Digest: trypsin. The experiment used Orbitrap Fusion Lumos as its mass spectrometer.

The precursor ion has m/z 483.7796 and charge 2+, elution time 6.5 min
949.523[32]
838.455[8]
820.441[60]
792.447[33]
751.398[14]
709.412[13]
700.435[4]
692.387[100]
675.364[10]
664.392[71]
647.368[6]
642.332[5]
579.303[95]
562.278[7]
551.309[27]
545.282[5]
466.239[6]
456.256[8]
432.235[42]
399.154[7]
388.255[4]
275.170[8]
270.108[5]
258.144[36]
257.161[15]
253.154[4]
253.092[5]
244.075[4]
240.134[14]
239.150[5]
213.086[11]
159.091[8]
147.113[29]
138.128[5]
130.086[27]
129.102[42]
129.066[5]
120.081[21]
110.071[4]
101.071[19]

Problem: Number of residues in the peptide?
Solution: Peptide length = 7 residues.

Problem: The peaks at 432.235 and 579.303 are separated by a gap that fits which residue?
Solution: A gap of 147.068 fits phenylalanine (F), residue mass 147.068.

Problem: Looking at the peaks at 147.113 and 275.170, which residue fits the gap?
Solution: The two peaks differ by 128.057; this matches glutamine (Q), residue mass 128.059.

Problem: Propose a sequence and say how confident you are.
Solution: RFQFLQK
Confidence: 98%

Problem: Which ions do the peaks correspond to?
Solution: {"Imm-Q": 101.071, "Imm-F": 120.081, "y1-H2O": 129.102, "y1-NH3": 130.086, "y1": 147.113, "y2-H2O": 257.161, "y2-NH3": 258.144, "y2": 275.170, "y3": 388.255, "b3": 432.235, "a4": 551.309, "b4-NH3": 562.278, "b4": 579.303, "a5": 664.392, "b5-NH3": 675.364, "b5": 692.387, "a6": 792.447, "b6": 820.441}